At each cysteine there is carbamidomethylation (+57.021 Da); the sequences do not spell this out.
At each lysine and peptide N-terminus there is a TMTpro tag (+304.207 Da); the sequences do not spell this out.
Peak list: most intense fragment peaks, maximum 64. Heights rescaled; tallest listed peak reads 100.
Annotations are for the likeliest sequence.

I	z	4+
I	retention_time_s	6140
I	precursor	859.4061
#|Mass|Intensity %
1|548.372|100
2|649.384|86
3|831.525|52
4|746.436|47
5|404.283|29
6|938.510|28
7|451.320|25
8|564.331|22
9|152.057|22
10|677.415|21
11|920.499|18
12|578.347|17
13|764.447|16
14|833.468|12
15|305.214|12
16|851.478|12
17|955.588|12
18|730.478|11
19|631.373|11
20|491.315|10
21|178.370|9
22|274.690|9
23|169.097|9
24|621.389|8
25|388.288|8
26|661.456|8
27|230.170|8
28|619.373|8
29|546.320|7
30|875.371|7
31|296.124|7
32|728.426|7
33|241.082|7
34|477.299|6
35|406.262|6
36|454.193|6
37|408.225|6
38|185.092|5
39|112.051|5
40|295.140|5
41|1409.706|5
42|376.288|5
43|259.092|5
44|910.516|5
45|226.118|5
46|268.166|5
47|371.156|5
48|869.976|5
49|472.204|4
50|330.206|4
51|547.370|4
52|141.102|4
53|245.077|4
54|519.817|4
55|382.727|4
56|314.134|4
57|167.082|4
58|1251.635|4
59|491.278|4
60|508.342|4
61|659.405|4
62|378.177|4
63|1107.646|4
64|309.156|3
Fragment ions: 451.320: y1 +K; 548.372: y2 +P; 274.690: y2^2; 661.456: y3 +L; 406.262: b1 +T; 477.299: b2 +A; 564.331: b3 +S; 677.415: b4 +I; 764.447: b5 +S; 851.478: b6 +S; 938.510: b7 +S; 1251.635: b10 +PSE; 1409.706: b12 +GT; 730.478: y4-H3PO4; 955.588: y6-H3PO4; 546.320: b3-H2O; 659.405: b4-H2O; 746.436: b5-H2O; 833.468: b6-H2O; 920.499: b7-H2O; 910.516: a7; 141.102: internal PA-CO; 167.082: internal SP-H2O; 169.097: internal PA; 185.092: internal SP; 226.118: internal PQ; 268.166: internal PAV; 296.124: internal PSE-H2O; 314.134: internal PSE; 371.156: internal PSEG; 472.204: internal PSEGT; 305.214: cleaved tag
Best match: TASISSSPSEGTPAVGSYGCT[Phospho]PQS[Phospho]LPK
Reliability: favoured, 65%
Not ruled out: TASISSSPSEGTPAVGS[Phospho]YGCTPQS[Phospho]LPK - outside chance, 20%; TASISSSPSEGTPAVGSY[Phospho]GCTPQS[Phospho]LPK - outside chance, 5%
Same sequence; the site is what is uncertain.

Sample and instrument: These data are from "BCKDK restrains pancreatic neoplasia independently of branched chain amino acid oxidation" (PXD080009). This sample is of Mus musculus origin. Recorded for this sample: material: pancreas tissue; extract: phosphopeptide enrichment (Fe-NTA). Digestion: trypsin. Spectra were recorded on Orbitrap Fusion Lumos using HCD fragmentation.